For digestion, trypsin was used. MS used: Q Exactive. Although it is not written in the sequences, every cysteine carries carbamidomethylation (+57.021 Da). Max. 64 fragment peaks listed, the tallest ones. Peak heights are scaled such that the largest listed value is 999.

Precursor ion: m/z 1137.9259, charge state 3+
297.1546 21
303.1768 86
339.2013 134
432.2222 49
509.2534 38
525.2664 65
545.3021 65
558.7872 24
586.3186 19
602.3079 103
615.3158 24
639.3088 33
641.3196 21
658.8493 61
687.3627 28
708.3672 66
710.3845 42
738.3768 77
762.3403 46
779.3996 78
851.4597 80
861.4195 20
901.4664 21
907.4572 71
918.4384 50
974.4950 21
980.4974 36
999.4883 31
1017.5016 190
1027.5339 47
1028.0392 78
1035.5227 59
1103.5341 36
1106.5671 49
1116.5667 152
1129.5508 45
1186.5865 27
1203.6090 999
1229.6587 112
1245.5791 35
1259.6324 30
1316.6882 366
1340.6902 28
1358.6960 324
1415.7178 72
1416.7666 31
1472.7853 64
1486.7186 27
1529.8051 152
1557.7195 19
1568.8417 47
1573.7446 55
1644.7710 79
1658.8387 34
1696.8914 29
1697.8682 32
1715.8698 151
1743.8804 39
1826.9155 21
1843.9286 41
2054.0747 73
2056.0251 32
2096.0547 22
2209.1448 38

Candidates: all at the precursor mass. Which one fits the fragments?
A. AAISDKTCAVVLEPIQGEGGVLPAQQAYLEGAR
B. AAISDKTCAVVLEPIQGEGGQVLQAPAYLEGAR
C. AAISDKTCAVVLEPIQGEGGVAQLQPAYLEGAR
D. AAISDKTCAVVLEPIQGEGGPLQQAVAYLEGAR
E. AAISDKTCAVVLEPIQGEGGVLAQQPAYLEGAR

Option A. Matched b and y ion counts: 32 for A, 23 for B, 26 for C, 23 for D and 29 for E.

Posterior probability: 99%
Explained peaks:
303.1768	y3
432.2222	y4
545.3021	y5
708.3672	y6
779.3996	y7
907.4572	y8
1035.5227	y9
1106.5671	y10
1203.6090	y11
602.3079	y11^2
1316.6882	y12
658.8493	y12^2
1472.7853	y14
1529.8051	y15
1658.8387	y16
1715.8698	y17
1843.9286	y18
2054.0747	y20
1027.5339	y20^2
586.3186	b6
687.3627	b7
918.4384	b9
1017.5016	b10
509.2534	b10^2
1116.5667	b11
558.7872	b11^2
1229.6587	b12
1358.6960	b13
1568.8417	b15
1696.8914	b16
2096.0547	b21
2209.1448	b22
1186.5865	y11-NH3
1697.8682	y17-H2O
1826.9155	y18-NH3
999.4883	b10-H2O
1340.6902	b13-H2O
297.1546	internal-PAQ
339.2013	internal-PIQ
525.2664	internal-PIQGE
1028.0392	y20^2 M+1